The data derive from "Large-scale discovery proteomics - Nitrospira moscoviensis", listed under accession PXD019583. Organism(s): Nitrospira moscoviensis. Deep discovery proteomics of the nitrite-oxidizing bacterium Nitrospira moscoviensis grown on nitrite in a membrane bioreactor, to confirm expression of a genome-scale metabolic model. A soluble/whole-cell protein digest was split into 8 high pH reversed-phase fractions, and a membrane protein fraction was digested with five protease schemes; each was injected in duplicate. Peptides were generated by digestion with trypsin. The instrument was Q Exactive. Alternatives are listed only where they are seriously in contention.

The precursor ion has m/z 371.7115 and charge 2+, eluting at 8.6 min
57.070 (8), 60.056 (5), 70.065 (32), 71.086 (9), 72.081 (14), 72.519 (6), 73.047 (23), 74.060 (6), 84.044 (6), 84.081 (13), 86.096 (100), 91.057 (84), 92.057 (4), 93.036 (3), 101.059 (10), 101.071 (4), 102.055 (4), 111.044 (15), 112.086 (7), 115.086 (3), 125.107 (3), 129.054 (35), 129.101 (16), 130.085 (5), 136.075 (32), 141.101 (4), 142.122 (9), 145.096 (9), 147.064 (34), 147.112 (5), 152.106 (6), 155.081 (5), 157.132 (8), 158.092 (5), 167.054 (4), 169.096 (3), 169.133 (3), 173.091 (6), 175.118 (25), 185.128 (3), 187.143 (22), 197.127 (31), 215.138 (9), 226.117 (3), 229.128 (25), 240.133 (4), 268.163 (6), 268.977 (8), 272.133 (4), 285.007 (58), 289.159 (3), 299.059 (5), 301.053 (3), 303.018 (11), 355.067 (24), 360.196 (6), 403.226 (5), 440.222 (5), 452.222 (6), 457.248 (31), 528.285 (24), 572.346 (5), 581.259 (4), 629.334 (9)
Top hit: LTAPANR [99%]
Modified residues: none | Elemental formula: C31H55N11O10 | Matched intensity: 40% | Cleavages seen: 6 of 6 | Neutral mass: 741.408 Da | Order taken from the database: none
Annotated peaks:
* 86.096 = immonium L/I
* 70.065 = immonium P
* 197.127 = b_2-H2O
* 457.248 = y_4
* 175.118 = y_1
* 229.128 = y_4++
* 528.285 = y_5
* 187.143 = a_2
* 629.334 = y_6
* 215.138 = b_2
* 112.086 = immonium R-NH3
* 74.060 = immonium T
* 360.196 = y_3
* 268.163 = b_3-H2O
* 440.222 = y_4-NH3
* 158.092 = y_1-NH3
* 240.133 = internal APA
* 272.133 = y_2-NH3
* 289.159 = y_2